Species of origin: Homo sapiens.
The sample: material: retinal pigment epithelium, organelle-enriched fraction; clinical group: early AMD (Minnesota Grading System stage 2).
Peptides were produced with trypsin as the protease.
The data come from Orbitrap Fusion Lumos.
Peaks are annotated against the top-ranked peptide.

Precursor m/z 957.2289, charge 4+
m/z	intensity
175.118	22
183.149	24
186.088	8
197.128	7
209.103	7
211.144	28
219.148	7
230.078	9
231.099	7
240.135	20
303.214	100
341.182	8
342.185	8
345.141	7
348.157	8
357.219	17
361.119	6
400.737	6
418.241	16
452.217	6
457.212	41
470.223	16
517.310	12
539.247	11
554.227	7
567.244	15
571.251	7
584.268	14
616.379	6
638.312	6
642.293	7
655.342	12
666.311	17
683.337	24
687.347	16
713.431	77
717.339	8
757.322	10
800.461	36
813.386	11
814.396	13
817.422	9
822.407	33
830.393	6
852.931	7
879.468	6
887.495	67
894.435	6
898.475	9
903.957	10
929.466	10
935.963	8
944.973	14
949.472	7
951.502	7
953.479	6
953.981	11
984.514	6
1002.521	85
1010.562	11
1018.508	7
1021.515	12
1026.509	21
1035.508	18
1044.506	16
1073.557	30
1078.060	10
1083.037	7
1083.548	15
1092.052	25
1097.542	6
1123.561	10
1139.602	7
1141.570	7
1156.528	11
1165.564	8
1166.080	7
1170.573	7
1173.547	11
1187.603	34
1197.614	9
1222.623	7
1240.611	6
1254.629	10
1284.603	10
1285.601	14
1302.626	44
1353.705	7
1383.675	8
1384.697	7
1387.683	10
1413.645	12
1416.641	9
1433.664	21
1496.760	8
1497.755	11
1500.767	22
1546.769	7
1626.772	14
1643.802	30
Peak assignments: y2 303.21 | y9 1002.52 | y6 713.43 | y8 887.50 | y12 1302.63 | internal PLMD 457.21 | y7 800.46 | y11 1187.60 | y15^2 822.41 | y10 1073.56 | y15 1643.80 | internal PL 211.14 | b19^2 1092.05 | internal PL-CO 183.15 | b6 683.34 | y1 175.12 | y13 1433.66 | b2 240.14 | b18^2 1035.51 | y6^2 357.22 | b6-NH3 666.31 | b4 470.22 | y3 418.24 | b9 1044.51 | b19-NH3^2 1083.55 | b5-NH3 567.24 | b5 584.27 | y15-NH3 1626.77 | y12-NH3 1285.60 | b17-H2O^2 944.97 | a6 655.34 | y4 517.31 | b17^2 953.98 | b10 1173.55 | b7-NH3 813.39 | b10-NH3 1156.53 | b13 M+1 1497.76 | y12-H2O 1284.60 | b8 929.47 | internal DN 230.08 | y13-NH3 1416.64 | b14^2 817.42 | internal PLM 342.19 | y13^2 717.34 | b13 1496.76 | b12 1383.68 | internal NA 186.09 | y21^2 1165.56 | b3 341.18 | y11-NH3 1170.57 | internal PV 197.13 | internal TEN 345.14 | b15^2 852.93 | y14 1546.77 | internal TE 231.10 | internal PLMDNA 642.29 | b19-H2O^2 1083.04 | internal HA 209.10 | internal PLMDN 571.25 | internal MDN 361.12 | b4-H2O 452.22 | y5 616.38 | b7 830.39 | y7^2 400.74 | y9-H2O 984.51
ID: (pyro)-QKTENVFVDEPLIHATTYIPLMDNADSSPVVDKR (high, 99%)
Mods: cyclisation to pyroglutamate on the N-terminus | Formula: C169H265N43O56S | Matched intensity: 79% | Bond coverage: 30 of 33 | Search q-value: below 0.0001 | Protein match: Kinectin (KTN1, Q86UP2) | Location: 216-249 | Observed mass: 3824.886 Da